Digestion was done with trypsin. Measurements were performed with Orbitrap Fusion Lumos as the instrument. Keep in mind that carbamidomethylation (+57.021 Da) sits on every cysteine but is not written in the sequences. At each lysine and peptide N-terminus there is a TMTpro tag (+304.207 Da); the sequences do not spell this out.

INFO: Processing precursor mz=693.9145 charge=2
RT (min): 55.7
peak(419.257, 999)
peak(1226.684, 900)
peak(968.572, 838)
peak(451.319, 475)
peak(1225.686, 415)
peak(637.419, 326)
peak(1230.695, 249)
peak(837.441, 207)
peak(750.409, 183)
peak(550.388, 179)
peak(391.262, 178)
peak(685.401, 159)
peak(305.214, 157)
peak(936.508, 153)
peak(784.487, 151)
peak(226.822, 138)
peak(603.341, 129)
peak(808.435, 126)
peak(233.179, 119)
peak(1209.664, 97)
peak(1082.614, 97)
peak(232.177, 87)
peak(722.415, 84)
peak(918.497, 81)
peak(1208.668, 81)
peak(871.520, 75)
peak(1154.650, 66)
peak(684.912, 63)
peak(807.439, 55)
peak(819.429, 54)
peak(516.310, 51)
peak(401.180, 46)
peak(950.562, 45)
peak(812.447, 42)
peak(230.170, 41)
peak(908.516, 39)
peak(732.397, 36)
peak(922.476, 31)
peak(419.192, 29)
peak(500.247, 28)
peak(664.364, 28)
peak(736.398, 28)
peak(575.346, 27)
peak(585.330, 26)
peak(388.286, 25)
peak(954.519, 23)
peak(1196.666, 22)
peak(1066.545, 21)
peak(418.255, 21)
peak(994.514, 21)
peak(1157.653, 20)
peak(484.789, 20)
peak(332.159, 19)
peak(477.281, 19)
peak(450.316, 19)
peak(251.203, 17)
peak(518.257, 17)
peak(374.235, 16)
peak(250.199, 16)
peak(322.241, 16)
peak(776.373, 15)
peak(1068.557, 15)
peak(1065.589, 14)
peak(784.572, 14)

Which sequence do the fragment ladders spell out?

The precursor at m/z 693.9145 with charge 2+ has a neutral mass of 1385.814 Da.

y series, C-terminal end first, starting from the mass of water plus a proton (19.018):
y1 451.319: +432.301 = K(+304.21)
y2 550.388: +99.069 = V
y3 637.419: +87.031 = S
y4 784.487: +147.068 = F
y5 871.520: +87.033 = S
y6 968.572: +97.052 = P
Intact peptide (MH+) less the final y ion: 418.25 = N with the terminal +304.21

Take a proton (1.007) as the start and read the b series from the N-terminus:
b1 419.257: +418.250 = N with the terminal +304.21
b2 516.310: +97.053 = P
b3 603.341: +87.031 = S
b4 750.409: +147.068 = F
b5 837.441: +87.032 = S
b6 936.508: +99.067 = V
Subtracting water and the last b ion from MH+: 432.30 = K(+304.21)

The peptide assignment is NPSFSVK, for which the calculated mass is 1385.816 Da.

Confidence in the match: high
Fragment assignments:
419.26  b1
968.57  y6
451.32  y1
637.42  y3
837.44  b5
750.41  b4
550.39  y2
391.26  a1
685.40  prec-NH3++
305.21  whole tag
936.51  b6
784.49  y4
603.34  b3
722.42  a4
918.50  b6-H2O
871.52  y5
684.91  prec-H2O++
819.43  b5-H2O
516.31  b2
950.56  y6-H2O
908.52  a6
732.40  b4-H2O
419.19  internal PSFS
575.35  a3
585.33  b3-H2O
484.79  y6++
332.16  internal PSF
518.26  internal PSFSV